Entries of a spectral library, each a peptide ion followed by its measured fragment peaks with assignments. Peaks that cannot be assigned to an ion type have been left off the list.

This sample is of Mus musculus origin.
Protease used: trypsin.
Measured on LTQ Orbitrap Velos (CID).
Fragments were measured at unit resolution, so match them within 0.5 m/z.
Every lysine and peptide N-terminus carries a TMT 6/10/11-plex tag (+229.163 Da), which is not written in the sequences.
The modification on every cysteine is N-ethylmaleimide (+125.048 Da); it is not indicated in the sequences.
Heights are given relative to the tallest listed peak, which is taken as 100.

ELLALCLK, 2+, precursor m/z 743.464
m/z 331.25, intensity 11, assignment a1+
m/z 359.20, intensity 38, assignment b1+
m/z 376.28, intensity 25, assignment y1+
m/z 444.26, intensity 11, assignment a2+
m/z 472.25, intensity 52, assignment b2+
m/z 473.13, intensity 9, assignment b2+ M+1
m/z 489.32, intensity 20, assignment y2+
m/z 557.40, intensity 9, assignment a3+
m/z 585.36, intensity 67, assignment b3+
m/z 586.42, intensity 7, assignment b3+ M+1
m/z 656.44, intensity 72, assignment b4+
m/z 657.36, intensity 10, assignment b4+ M+1
m/z 717.43, intensity 67, assignment y3+
m/z 718.49, intensity 8, assignment y3+ M+1
m/z 734.53, intensity 16, assignment precursor-H2O++
m/z 769.51, intensity 40, assignment b5+
m/z 770.58, intensity 8, assignment b5+ M+1
m/z 830.48, intensity 70, assignment y4+
m/z 831.51, intensity 14, assignment y4+ M+1
m/z 901.51, intensity 100, assignment y5+
m/z 902.58, intensity 14, assignment y5+ M+1
m/z 997.54, intensity 22, assignment b6+
m/z 1014.52, intensity 62, assignment y6+
m/z 1015.66, intensity 11, assignment y6+ M+1
m/z 1110.56, intensity 14, assignment b7+
m/z 1127.63, intensity 40, assignment y7+
m/z 1128.55, intensity 12, assignment y7+ M+1
P(correct): 0.99

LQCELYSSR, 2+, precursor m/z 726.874
m/z 343.20, intensity 25, assignment b1+
m/z 471.29, intensity 22, assignment b2+
m/z 625.38, intensity 67, assignment y5+
m/z 718.00, intensity 100, assignment precursor-H2O++
m/z 828.42, intensity 98, assignment b4+
m/z 829.51, intensity 22, assignment b4+ M+1
m/z 941.44, intensity 88, assignment b5+
m/z 982.49, intensity 38, assignment y7+
m/z 1093.43, intensity 28, assignment y8-NH3+
m/z 1104.53, intensity 57, assignment b6+
m/z 1110.47, intensity 60, assignment y8+
m/z 1191.45, intensity 26, assignment b7+
P(correct): 0.99

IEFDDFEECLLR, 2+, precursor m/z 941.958
m/z 343.32, intensity 28, assignment b1+
m/z 472.25, intensity 28, assignment b2+
m/z 619.36, intensity 37, assignment b3+
m/z 629.47, intensity 25, assignment y4+
m/z 734.50, intensity 70, assignment b4+
m/z 758.39, intensity 34, assignment y5+
m/z 849.41, intensity 94, assignment b5+
m/z 933.30, intensity 39, assignment precursor-H2O++
m/z 1034.48, intensity 100, assignment y7+
m/z 1035.54, intensity 26, assignment y7+ M+1
m/z 1254.48, intensity 35, assignment b8+
m/z 1264.47, intensity 34, assignment y9+
m/z 1265.52, intensity 28, assignment y9+ M+1
m/z 1411.51, intensity 30, assignment y10+
m/z 1540.67, intensity 93, assignment y11+
P(correct): 0.99

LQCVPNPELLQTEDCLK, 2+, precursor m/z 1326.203
m/z 471.31, intensity 24, assignment b2+
m/z 671.38, intensity 28, assignment a3+
m/z 699.39, intensity 60, assignment b3+ or y3-H2O+
m/z 717.37, intensity 54, assignment y3+
m/z 718.47, intensity 24, assignment y3+ M+1
m/z 770.45, intensity 37, assignment a4+
m/z 798.45, intensity 89, assignment b4+
m/z 799.40, intensity 50, assignment b4+ M+1
m/z 832.41, intensity 16, assignment y4+
m/z 833.39, intensity 9, assignment y4+ M+1
m/z 961.54, intensity 12, assignment y5+
m/z 1009.47, intensity 47, assignment b6+
m/z 1062.47, intensity 26, assignment y6+
m/z 1063.51, intensity 14, assignment y6+ M+1
m/z 1172.50, intensity 8, assignment y7-H2O+
m/z 1173.48, intensity 24, assignment y7-NH3+
m/z 1174.48, intensity 15, assignment y7-NH3+ M+1
m/z 1190.55, intensity 18, assignment y7+
m/z 1191.50, intensity 16, assignment y7+ M+1
m/z 1235.54, intensity 25, assignment b8+
m/z 1236.60, intensity 22, assignment b8+ M+1
m/z 1303.68, intensity 33, assignment y8+
m/z 1304.60, intensity 32, assignment y8+ M+1
m/z 1348.70, intensity 13, assignment b9+
m/z 1349.70, intensity 13, assignment b9+ M+1
m/z 1416.65, intensity 23, assignment y9+
m/z 1461.74, intensity 24, assignment b10+
m/z 1462.69, intensity 23, assignment b10+ M+1
m/z 1589.81, intensity 9, assignment b11+
m/z 1625.83, intensity 10, assignment y11-NH3+
m/z 1642.74, intensity 49, assignment y11+
m/z 1836.82, intensity 15, assignment y13-NH3+
m/z 1837.84, intensity 10, assignment y13-NH3+ M+1
m/z 1853.84, intensity 100, assignment y13+
m/z 1934.67, intensity 18, assignment b14+
m/z 1952.81, intensity 8, assignment y14+
m/z 1953.74, intensity 11, assignment y14+ M+1
P(correct): 0.99